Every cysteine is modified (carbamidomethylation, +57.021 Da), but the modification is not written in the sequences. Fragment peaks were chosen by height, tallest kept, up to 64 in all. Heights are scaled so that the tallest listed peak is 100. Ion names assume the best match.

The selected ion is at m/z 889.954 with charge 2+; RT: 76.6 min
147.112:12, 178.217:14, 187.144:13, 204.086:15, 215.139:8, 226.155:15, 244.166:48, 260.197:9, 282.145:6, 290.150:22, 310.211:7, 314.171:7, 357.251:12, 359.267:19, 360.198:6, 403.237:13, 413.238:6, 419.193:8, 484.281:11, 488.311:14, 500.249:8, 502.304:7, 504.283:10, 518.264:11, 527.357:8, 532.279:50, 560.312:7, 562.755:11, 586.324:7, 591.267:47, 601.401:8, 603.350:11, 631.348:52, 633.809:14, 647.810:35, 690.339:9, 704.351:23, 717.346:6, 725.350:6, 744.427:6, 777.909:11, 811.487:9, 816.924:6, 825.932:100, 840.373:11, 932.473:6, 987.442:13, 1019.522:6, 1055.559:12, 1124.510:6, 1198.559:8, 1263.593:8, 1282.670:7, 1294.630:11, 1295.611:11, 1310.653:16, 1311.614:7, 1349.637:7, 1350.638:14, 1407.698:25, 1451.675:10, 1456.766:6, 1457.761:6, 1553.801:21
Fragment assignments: y1 +K at 147.112; y2 +P at 244.166; y3 +L at 357.251; y5 +GL at 527.357; y7 +FH at 811.487; y9 +ED at 1055.559; y11 +NI at 1282.670; y13 +SS at 1456.766; y14 +P at 1553.801; y15++ +P at 825.932; y2-H2O at 226.155; y15-H2O++ at 816.924; PPS internal at 282.145; y13 isotope at 1457.761
Possible peptides:
- GAPPSSNIEDFHGLLPK (0.99)
Mods: none; Explained intensity: 28%; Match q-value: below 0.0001; From protein: Matrin-3 (MATR3, P43243); Position in protein: 271-287; Protein's organism: Homo sapiens; Precursor neutral mass: 1777.893 Da; Order not shown by the fragments: G1-A2, N7-I8, E9-D10, F11-H12, G13-L14

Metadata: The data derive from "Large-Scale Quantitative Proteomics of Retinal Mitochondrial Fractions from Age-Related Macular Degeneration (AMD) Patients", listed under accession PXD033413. This one is from Homo sapiens. Sample details: material: retinal pigment epithelium, organelle-enriched fraction; clinical group: early AMD (Minnesota Grading System stage 2). The digesting enzyme was trypsin. Instrument for these spectra: Orbitrap Fusion Lumos.